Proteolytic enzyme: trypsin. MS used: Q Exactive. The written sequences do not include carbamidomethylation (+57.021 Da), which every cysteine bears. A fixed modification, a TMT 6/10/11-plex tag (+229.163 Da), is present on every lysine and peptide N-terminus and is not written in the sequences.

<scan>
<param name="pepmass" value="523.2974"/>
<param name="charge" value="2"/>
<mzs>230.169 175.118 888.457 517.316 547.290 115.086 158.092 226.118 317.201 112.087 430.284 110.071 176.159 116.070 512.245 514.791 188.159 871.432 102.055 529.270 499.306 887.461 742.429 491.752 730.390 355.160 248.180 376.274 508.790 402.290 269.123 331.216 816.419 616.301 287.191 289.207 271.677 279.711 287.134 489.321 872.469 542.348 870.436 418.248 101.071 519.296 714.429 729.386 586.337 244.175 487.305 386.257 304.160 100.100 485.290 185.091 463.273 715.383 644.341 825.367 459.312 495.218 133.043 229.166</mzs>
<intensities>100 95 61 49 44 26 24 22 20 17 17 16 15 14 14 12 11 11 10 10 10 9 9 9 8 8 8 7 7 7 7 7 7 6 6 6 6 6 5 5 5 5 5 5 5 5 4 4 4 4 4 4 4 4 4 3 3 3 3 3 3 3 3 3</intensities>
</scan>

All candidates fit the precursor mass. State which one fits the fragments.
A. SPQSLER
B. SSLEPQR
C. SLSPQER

C, i.e. SLSPQER. Count of matched b and y ions: 5 for A, 5 for B and 9 for C.

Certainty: 95%
Assigned peaks:
| m/z | ion |
|---|---|
| 175.118 | y1+ |
| 304.160 | y2+ |
| 529.270 | y4+ |
| 616.301 | y5+ |
| 729.386 | y6+ |
| 317.201 | b1+ |
| 430.284 | b2+ |
| 517.316 | b3+ |
| 742.429 | b5+ |
| 158.092 | y1-NH3+ |
| 287.134 | y2-NH3+ |
| 512.245 | y4-NH3+ |
| 499.306 | b3-H2O+ |
| 289.207 | a1+ |
| 402.290 | a2+ |
| 489.321 | a3+ |
| 714.429 | a5+ |
| 355.160 | internal-PQE |
| 101.071 | imm. Q |
| 102.055 | imm. E |
| 112.087 | imm. R-NH3 |
| 230.169 | tag ion |